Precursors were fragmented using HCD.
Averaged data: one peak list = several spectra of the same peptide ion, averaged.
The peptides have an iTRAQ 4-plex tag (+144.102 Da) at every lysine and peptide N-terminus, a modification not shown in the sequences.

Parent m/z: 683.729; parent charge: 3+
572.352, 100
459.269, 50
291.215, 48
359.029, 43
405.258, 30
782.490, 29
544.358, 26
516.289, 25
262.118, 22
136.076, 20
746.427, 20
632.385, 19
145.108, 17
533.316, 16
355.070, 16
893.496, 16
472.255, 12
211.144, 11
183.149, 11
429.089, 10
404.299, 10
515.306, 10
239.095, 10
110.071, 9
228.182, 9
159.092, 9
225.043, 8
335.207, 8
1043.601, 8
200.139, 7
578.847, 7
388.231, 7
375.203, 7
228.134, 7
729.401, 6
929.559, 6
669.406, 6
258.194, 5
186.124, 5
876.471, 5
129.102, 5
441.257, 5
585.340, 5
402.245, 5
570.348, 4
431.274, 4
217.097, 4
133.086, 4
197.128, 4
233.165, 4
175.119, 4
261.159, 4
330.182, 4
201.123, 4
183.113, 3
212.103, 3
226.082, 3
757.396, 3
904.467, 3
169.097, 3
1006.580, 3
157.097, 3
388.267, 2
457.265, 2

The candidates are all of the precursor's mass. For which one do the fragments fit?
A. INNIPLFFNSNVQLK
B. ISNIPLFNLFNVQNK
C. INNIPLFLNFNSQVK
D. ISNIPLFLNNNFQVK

Final answer: B, ISNIPLFNLFNVQNK.

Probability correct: 99%
Explained peaks:
  291.215 y1+ +K
  405.258 y2+ +N
  533.316 y3+ +Q
  632.385 y4+ +V
  746.427 y5+ +N
  893.496 y6+ +F
  1006.580 y7+ +L
  258.194 b1+ +I
  459.269 b3+ +SN
  572.352 b4+ +I
  669.406 b5+ +P
  782.490 b6+ +L
  929.559 b7+ +F
  1043.601 b8+ +N
  388.231 y2-NH3+
  515.306 y3-H2O+
  516.289 y3-NH3+
  729.401 y5-NH3+
  876.471 y6-NH3+
  441.257 b3-H2O+
  431.274 a3+
  544.358 a4+
  183.149 int(IP-CO)
  200.139 int(NI-CO)
  211.144 int(IP)
  228.134 int(NI)
  233.165 int(LF-CO)
  261.159 int(LF)
  262.118 int(FN)
  375.203 int(LFN)
  472.255 int(PLFN)
  585.340 int(PLFNL)
  145.108 tag ion